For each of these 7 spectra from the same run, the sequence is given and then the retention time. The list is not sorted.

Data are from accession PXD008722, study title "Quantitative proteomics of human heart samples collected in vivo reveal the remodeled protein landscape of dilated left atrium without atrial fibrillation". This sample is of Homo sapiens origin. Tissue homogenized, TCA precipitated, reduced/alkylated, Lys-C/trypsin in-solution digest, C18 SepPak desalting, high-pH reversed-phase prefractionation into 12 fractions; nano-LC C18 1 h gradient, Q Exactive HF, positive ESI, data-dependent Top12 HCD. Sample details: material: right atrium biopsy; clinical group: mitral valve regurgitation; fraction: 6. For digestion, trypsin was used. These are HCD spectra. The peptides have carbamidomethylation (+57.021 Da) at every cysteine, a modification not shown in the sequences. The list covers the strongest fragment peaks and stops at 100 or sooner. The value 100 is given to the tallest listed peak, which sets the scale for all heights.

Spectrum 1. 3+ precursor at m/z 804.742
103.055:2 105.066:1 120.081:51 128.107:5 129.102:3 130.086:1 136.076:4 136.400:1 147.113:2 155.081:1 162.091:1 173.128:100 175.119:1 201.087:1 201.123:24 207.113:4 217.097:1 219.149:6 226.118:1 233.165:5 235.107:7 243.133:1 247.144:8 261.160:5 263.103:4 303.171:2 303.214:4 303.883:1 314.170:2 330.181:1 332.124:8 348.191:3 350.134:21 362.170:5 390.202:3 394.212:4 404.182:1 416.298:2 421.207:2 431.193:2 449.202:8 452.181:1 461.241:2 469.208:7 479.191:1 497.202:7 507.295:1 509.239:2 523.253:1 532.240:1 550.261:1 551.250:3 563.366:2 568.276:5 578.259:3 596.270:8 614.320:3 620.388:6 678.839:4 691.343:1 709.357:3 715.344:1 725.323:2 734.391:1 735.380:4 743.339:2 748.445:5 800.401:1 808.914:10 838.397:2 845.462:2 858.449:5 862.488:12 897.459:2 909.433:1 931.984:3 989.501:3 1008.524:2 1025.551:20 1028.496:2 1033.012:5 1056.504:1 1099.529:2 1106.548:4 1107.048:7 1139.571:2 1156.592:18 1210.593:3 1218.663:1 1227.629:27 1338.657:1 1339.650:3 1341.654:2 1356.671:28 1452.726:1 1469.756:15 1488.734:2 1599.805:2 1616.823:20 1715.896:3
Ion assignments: y1 +K at 147.113 | y2 +R at 303.214 | y3 +I at 416.298 | y4 +F at 563.366 | y5 +G at 620.388 | y6 +Q at 748.445 | y7 +N at 862.488 | y8 +Y at 1025.551 | y9 +M at 1156.592 | y10 +A at 1227.629 | y10²⁺ at 614.320 | y11 +E at 1356.671 | y11²⁺ at 678.839 | y12 +L at 1469.756 | y12²⁺ at 735.380 | y13 +F at 1616.823 | y13²⁺ at 808.914 | y14 +V at 1715.896 | y14²⁺ at 858.449 | y15²⁺ +F at 931.984 | y16²⁺ +D at 989.501 | y17²⁺ +S at 1033.012 | y18²⁺ +F at 1106.548 | b2 +SI at 201.123 | b3 +F at 348.191 | y1-H2O at 129.102 | y1-NH3 at 130.086 | y7-NH3 at 845.462 | y8-NH3 at 1008.524 | y9-NH3 at 1139.571 | y10-NH3 at 1210.593 | y11-H2O at 1338.657 | y11-NH3 at 1339.650 | y12-NH3 at 1452.726 | y13-NH3 at 1599.805 | y13-NH3²⁺ at 800.401 | b3-H2O at 330.181 | b5-H2O at 532.240 | a2 at 173.128 | internal EA at 201.087 | internal FS-CO at 207.113 | internal FS-H2O at 217.097 | internal FV-CO at 219.149 | internal IF-CO at 233.165 | internal FS at 235.107 | internal LE at 243.133 | internal FV at 247.144 | internal IF at 261.160 | internal DF at 263.103 | internal LEA at 314.170 | internal EAM at 332.124 | internal FSD at 350.134 | internal DFV at 362.170 | internal FLE at 390.202 | internal FVF at 394.212 | internal SDFV at 449.202 | internal FLEA at 461.241 | internal FSDF at 497.202 | internal FVFL at 507.295 | internal DFVF at 509.239 | imm(F) at 120.081 | imm(Y) at 136.076 | y18²⁺ iso1 at 1107.048
Peptide: SIFSDFVFLEAMYNQGFIRK, probability 99%
tR = 57.9 min

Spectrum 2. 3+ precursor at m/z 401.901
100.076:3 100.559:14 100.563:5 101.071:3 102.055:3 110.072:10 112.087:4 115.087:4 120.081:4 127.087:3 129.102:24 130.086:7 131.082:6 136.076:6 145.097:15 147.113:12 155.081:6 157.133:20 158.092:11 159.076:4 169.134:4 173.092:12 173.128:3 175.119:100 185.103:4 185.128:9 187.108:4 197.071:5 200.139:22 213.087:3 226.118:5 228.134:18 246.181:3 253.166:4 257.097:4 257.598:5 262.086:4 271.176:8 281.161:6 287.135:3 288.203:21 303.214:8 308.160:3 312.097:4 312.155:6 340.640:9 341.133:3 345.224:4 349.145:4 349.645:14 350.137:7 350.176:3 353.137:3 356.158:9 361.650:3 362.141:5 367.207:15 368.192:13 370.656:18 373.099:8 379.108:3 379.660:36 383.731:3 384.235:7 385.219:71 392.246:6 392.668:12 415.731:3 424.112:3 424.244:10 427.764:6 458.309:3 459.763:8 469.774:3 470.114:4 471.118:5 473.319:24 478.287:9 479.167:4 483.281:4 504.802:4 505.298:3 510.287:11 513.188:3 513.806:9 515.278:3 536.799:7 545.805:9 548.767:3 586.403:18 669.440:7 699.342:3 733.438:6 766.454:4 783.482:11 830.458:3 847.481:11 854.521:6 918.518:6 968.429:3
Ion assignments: y1 +K at 147.113 | y2 +R at 303.214 | y4 +GI at 473.319 | y5 +L at 586.403 | y6 +M(+15.99) at 733.438 | y7 +N at 847.481 | y7²⁺ at 424.244 | y8 +A at 918.518 | y8²⁺ at 459.763 | y9²⁺ +T at 510.287 | y10²⁺ +A at 545.805 | b2 +IA at 185.128 | y1-H2O at 129.102 | y1-NH3 at 130.086 | y3-NH3²⁺ at 200.139 | y6-CH4SO at 669.440 | y7-CH4SO at 783.482 | y7-NH3 at 830.458 | y7-CH4SO²⁺ at 392.246 | y7-NH3²⁺ at 415.731 | y8-CH4SO at 854.521 | y8-CH4SO²⁺ at 427.764 | y9-CH4SO²⁺ at 478.287 | y10-CH4SO²⁺ at 513.806 | y10-H2O²⁺ at 536.799 | a2 at 157.133 | internal TAN at 287.135 | imm(R-NH3) at 112.087
Peptide: IATANM(+15.99)LGIRK, probability 99%
tR = 18.5 min

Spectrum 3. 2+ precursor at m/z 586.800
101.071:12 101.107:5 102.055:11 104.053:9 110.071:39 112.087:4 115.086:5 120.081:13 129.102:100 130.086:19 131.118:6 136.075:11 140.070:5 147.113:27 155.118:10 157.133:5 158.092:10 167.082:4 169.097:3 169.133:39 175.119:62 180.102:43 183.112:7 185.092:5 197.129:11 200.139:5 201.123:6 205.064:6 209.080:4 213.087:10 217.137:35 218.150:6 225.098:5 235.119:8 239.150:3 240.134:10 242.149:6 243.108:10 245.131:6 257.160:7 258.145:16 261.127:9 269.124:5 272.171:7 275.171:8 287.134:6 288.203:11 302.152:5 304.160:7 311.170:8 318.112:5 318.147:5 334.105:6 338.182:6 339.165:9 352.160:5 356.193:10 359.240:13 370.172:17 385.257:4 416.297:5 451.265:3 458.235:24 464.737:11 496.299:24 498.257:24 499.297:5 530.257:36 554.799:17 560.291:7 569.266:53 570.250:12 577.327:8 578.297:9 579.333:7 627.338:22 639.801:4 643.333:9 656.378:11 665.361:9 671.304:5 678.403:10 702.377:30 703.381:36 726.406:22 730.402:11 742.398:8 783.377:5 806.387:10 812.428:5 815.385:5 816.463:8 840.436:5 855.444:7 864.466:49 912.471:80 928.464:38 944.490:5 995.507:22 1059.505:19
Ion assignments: y1 +R at 175.119 | y2 +L at 288.203 | y3 +A at 359.240 | y4 +H at 496.299 | y5 +M at 627.338 | y6 +V at 726.406 | y7 +E at 855.444 | y8 +G at 912.471 | y9 +M(+15.99) at 1059.505 | y9²⁺ at 530.257 | b2 +IM(+15.99) at 261.127 | b3 +G at 318.147 | y1-NH3 at 158.092 | y9-CH4SO at 995.507 | y9-CH4SO²⁺ at 498.257 | b2-CH4SO at 197.129 | precursor-CH4SO²⁺ at 554.799 | internal M(+15.99)GE at 334.105 | imm(E) at 102.055 | imm(M) at 104.053 | imm(H) at 110.071 | imm(R-NH3) at 112.087
Peptide: IM(+15.99)GEVMHALR, probability 99%
tR = 21.7 min

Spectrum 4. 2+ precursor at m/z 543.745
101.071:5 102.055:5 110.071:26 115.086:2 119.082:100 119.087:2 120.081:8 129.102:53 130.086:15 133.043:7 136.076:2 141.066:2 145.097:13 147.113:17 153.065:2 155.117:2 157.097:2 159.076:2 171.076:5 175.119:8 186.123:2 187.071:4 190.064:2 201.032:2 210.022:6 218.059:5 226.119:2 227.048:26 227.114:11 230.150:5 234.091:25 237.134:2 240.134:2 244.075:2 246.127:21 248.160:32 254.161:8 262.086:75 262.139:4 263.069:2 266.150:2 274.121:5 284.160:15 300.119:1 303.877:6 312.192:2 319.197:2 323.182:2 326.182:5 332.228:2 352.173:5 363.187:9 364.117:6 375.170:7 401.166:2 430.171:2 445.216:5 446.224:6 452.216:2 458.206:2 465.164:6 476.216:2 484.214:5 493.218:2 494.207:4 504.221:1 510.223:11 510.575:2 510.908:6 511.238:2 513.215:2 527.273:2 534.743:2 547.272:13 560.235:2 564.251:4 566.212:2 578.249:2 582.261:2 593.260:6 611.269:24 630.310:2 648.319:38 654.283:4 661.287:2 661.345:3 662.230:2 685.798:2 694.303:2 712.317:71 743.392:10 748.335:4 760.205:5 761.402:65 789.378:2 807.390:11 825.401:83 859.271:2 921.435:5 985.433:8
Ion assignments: y1 +K at 147.113 | y2 +T at 248.160 | y3 +D at 363.187 | y4 +M(+15.99) at 510.223 | y5 +T at 611.269 | y6 +T at 712.317 | y7 +L at 825.401 | y8 +C at 985.433 | y8²⁺ at 493.218 | b2 +TC at 262.086 | b3 +L at 375.170 | b4 +T at 476.216 | y1-H2O at 129.102 | y1-NH3 at 130.086 | y2-H2O at 230.150 | y4-CH4SO at 446.224 | y5-CH4SO at 547.272 | y5-H2O at 593.260 | y6-CH4SO at 648.319 | y6-H2O at 694.303 | y7-CH4SO at 761.402 | y7-H2O at 807.390 | y8-CH4SO at 921.435 | y8-H2O²⁺ at 484.214 | b2-H2O at 244.075 | b4-H2O at 458.206 | a2 at 234.091 | precursor-H2O²⁺ at 534.743 | internal CL-CO at 246.127 | internal M(+15.99)D at 263.069 | internal CL at 274.121 | internal TM(+15.99)D at 364.117 | internal TTM(+15.99)D at 465.164 | imm(C(cam)) at 133.043
Peptide: TCLTTM(+15.99)DTK, probability 99%
tR = 10.8 min

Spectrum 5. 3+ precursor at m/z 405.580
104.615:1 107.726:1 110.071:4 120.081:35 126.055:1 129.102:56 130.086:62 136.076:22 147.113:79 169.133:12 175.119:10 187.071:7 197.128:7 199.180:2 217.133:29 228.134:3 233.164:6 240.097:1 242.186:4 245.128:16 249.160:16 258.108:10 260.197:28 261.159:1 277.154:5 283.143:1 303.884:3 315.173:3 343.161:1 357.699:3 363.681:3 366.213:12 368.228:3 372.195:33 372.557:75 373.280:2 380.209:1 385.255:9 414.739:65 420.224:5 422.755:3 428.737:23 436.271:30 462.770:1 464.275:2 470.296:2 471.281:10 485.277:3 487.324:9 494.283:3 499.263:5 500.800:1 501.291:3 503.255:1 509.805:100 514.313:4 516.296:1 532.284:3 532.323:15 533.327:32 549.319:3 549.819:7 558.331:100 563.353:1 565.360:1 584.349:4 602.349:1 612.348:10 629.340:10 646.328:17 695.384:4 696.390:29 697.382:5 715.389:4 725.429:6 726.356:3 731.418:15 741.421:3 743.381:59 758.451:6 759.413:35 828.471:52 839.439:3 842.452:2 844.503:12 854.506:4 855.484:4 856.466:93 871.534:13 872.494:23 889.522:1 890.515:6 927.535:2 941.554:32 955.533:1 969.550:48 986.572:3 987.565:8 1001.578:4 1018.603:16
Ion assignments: y1 +K at 147.113 | y2 +L at 260.197 | y3 +L at 373.280 | y4 +N at 487.324 | y5 +D at 602.349 | y6 +R at 758.451 | y7 +I at 871.534 | y7²⁺ at 436.271 | y8 +F at 1018.603 | y8²⁺ at 509.805 | y9²⁺ +P at 558.331 | y9³⁺ at 372.557 | b2 +VP at 197.128 | b7 at 842.452 | b8 +L at 955.533 | y1-H2O at 129.102 | y1-NH3 at 130.086 | y2-H2O at 242.186 | y4-NH3 at 470.296 | y6-NH3 at 741.421 | y7-NH3 at 854.506 | y8-NH3 at 1001.578 | y8-H2O²⁺ at 500.800 | y8-NH3²⁺ at 501.291 | y9-NH3²⁺ at 549.819 | a2 at 169.133 | a8 at 927.535 | internal DNL at 343.161 | internal IRDN at 499.263 | internal PFIR at 514.313 | internal FIRD at 532.284 | internal PFIRD at 629.340 | internal PFIRDN at 743.381 | imm(F) at 120.081
Peptide: VPFIRDNLLK, probability 99%
tR = 37.8 min

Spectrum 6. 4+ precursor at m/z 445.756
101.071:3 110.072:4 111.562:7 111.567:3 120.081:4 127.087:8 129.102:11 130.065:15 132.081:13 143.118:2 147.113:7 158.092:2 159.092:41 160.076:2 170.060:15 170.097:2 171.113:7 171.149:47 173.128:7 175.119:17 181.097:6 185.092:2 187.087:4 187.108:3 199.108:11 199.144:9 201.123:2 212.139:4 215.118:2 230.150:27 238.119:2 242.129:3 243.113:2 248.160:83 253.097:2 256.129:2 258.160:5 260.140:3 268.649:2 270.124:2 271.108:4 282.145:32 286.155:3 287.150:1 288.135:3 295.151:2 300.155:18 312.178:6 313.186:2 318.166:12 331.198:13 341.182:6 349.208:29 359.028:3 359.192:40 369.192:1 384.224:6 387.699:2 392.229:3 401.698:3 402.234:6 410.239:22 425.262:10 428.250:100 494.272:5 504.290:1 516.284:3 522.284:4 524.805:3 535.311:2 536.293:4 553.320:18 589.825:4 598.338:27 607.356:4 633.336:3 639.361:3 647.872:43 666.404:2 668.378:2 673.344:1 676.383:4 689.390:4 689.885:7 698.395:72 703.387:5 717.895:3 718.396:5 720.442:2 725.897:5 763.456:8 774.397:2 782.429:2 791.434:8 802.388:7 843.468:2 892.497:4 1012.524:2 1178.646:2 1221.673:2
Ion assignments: y1 +R at 175.119 | y2 +H at 312.178 | y3 +L at 425.262 | y4 +Q at 553.320 | y5 +I at 666.404 | y6 +P at 763.456 | y7 +E at 892.497 | y8²⁺ +R at 524.805 | y9²⁺ +F at 598.338 | y10²⁺ +V at 647.872 | y11²⁺ +T at 698.395 | y12²⁺ +W at 791.434 | b2 +VV at 199.144 | y1-NH3 at 158.092 | y2-NH3 at 295.151 | y4-H2O at 535.311 | y4-NH3 at 536.293 | y4-NH3²⁺ at 268.649 | y9-NH3 at 1178.646 | y9-NH3²⁺ at 589.825 | y10-NH3²⁺ at 639.361 | y11-H2O²⁺ at 689.390 | y11-NH3²⁺ at 689.885 | y12-H2O²⁺ at 782.429 | a2 at 171.149 | internal TVFR at 504.290 | imm(Q) at 101.071 | imm(H) at 110.072 | imm(F) at 120.081 | imm(W) at 159.092
Peptide: VVWTVFREPIQLHR, probability 99%
tR = 45.1 min

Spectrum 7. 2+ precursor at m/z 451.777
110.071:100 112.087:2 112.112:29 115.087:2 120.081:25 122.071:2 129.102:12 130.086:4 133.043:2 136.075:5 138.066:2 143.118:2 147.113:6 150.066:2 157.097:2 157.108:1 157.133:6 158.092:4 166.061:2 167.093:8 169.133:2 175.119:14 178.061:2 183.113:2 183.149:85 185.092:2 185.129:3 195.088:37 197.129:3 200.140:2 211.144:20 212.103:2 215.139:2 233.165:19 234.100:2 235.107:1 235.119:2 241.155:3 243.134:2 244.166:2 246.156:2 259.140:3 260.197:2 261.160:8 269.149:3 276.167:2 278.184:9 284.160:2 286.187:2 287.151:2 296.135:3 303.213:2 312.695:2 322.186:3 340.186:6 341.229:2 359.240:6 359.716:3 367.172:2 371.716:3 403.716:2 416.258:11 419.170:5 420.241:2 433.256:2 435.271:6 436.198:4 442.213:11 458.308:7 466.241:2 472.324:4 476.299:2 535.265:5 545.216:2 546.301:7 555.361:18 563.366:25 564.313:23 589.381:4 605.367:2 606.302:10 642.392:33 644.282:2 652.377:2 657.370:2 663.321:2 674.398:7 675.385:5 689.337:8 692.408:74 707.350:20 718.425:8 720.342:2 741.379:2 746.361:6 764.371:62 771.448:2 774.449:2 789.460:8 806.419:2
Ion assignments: y1 +R at 175.119 | y2 +A at 246.156 | y3 +I at 359.240 | y4 +V at 458.308 | y5 +P at 555.361 | y5²⁺ at 278.184 | y6 +S at 642.392 | y7 +F at 789.460 | b2 +LF at 261.160 | y1-H2O at 157.108 | y1-NH3 at 158.092 | y3-H2O at 341.229 | y6-H2O²⁺ at 312.695 | y7-H2O at 771.448 | a2 at 233.165 | imm(R-NH3) at 112.087 | imm(F) at 120.081
Peptide: LFSPVIAR, probability 99%
tR = 34.3 min